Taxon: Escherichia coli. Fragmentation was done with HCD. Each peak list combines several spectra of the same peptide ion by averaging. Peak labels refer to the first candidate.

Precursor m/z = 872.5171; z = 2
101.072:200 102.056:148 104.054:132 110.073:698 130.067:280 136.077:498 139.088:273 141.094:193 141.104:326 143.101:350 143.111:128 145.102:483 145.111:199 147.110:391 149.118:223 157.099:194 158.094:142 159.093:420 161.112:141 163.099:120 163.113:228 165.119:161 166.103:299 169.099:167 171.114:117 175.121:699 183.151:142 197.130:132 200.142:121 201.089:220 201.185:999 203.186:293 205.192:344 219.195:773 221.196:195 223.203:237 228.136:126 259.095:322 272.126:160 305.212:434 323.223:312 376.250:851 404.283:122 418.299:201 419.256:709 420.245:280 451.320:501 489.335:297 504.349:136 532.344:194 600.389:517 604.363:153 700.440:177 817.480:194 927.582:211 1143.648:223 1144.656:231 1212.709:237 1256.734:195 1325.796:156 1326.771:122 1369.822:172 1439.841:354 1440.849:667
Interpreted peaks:
| m/z | ion |
|---|---|
| 175.121 | y1 +R |
| 600.389 | y5 |
| 927.582 | y8 +VLD |
| 1212.709 | y11 +GLD |
| 1325.796 | y12 +L |
| 419.256 | b1 +[+304.2054]-N |
| 532.344 | b2 +L |
| 817.480 | b5 +GLD |
| 1144.656 | b8 +VLD |
| 158.094 | y1-NH3 |
| 504.349 | a2 |
| 305.212 | cleaved tag |
Plausible peptides:
  [+304.2054]-NLGLDVLDVVNLR, good, 90%
Mods: an iTRAQ 8-plex tag on the N-terminus
Calculated monoisotopic mass: 1743.0197 Da
Explained intensity: 20%
Backbone bonds with an ion: 5 of 12
From protein: Pyridoxine 4-dehydrogenase (pdxI, P25906)
Residues: 114-126
Protein's organism: Escherichia coli